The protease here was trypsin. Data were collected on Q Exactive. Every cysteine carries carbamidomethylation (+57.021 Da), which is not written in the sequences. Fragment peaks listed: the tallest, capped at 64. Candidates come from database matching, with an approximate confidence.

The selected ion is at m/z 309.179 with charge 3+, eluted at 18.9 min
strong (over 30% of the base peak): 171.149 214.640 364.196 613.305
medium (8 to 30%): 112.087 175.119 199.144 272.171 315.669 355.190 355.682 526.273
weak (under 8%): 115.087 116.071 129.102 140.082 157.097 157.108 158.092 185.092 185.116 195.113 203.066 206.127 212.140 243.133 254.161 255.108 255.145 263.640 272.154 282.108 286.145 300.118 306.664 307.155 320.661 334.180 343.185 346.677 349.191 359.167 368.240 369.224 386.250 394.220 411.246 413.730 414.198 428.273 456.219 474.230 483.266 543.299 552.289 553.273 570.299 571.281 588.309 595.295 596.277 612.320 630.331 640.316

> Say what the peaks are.
y1 (175.119); y2 (272.171); y3 (428.273); y3^2+ (214.640); y4 (543.299); y4^2+ (272.154); y5 (630.331); y5^2+ (315.669); y6^2+ (364.196); y6^3+ (243.133); y7^2+ (413.730); b2 (199.144); y1-H2O (157.108); y1-NH3 (158.092); y2-H2O (254.161); y2-NH3 (255.145); y3-NH3 (411.246); y3-NH3^2+ (206.127); y4-NH3 (526.273); y4-NH3^2+ (263.640); y5-H2O (612.320); y5-NH3 (613.305); y5-H2O^2+ (306.664); y5-NH3^2+ (307.155); y6-H2O^2+ (355.190); y6-NH3^2+ (355.682); a2 (171.149); int PS-CO (157.097); int PS (185.092); int SD (203.066); int PSD-H2O (282.108); int PSD (300.118); int SDR (359.167); int PSDR (456.219); int PSDRP (553.273); imm R-NH3 (112.087)

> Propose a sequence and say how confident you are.
VVPSDRPR
Probability: 99%
Close rivals: none